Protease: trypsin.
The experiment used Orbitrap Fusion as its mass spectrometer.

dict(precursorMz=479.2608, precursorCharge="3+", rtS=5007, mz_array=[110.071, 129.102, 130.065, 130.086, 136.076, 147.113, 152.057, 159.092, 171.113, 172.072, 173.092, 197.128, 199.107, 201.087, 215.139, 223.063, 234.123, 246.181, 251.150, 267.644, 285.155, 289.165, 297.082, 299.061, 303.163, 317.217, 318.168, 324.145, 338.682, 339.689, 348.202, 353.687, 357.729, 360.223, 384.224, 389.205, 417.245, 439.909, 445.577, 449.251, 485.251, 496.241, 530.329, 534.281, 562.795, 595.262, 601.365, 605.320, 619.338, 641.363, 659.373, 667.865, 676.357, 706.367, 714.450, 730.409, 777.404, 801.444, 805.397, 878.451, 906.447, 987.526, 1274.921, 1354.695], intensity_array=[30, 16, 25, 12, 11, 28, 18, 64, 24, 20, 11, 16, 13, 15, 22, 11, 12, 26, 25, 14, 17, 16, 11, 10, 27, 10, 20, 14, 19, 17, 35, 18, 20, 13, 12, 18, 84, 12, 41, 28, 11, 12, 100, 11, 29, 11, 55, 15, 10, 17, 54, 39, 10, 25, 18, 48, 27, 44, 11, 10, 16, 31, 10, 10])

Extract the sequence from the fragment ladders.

Given a precursor m/z of 479.2608 and a charge of 3+, the neutral mass equals 1434.761 Da.

Reading the y ions from the C-terminus, with water plus a proton (19.018) as the start:
y1 147.113: +128.095 = K
y2 246.181: +99.068 = V
y3 360.223: +114.042 = N
y4 417.245: +57.022 = G
y5 530.329: +113.084 = L/I
y6 659.373: +129.044 = E
y7 730.409: +71.036 = A
y8 801.444: +71.035 = A
y9 987.526: +186.082 = W
The whole peptide (MH+) lies 448.24 above the last y ion, matching a gap, not read here

b series (read from the N-terminus; start 1.007, a proton):
b2 199.107: +198.100 = a gap, perhaps P + T
b4 449.251: +250.144 = a gap, perhaps H + L/I
b6 706.367: +257.116 = a gap, perhaps A + W, or E + Q
b7 777.404: +71.037 = A
b8 906.447: +129.043 = E

Partial sequence: (198.100 Da)(250.144 Da)WAAELGNVK. Each L may be isoleucine.

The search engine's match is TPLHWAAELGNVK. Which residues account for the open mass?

The gap of 198.100 is TP, calculated 198.100.
The gap of 250.144 is LH, calculated 250.143.
Total: 1434.762 Da calculated, 1434.761 Da from the precursor.

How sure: 99%
Peak identities: y5 at 530.33, y4 at 417.25, immonium W at 159.09, y6 at 659.37, y7 at 730.41, y8 at 801.44, y12^3 at 445.58, y12^2 at 667.87, int(PLH) at 348.20, y9 at 987.53, immonium H at 110.07, y10^2 at 562.80, y1 at 147.11, b4 at 449.25, b7 at 777.40, y2 at 246.18, int(LH) at 251.15, b6 at 706.37, a2 at 171.11, b5^2 at 318.17, int(GN) at 172.07, b7^2 at 389.21, b6^2 at 353.69, y6-H2O at 641.36, int(LGN) at 285.16, b8 at 906.45, y1-H2O at 129.10, int(AE) at 201.09, int(PLHWA) at 605.32, int(HW) at 324.15, b2 at 199.11, y3 at 360.22, int(LGNV) at 384.22, y1-NH3 at 130.09, int(PLHW) at 534.28, int(AE-CO) at 173.09, y11^2 at 619.34, int(PLHWAA) at 676.36, a8 at 878.45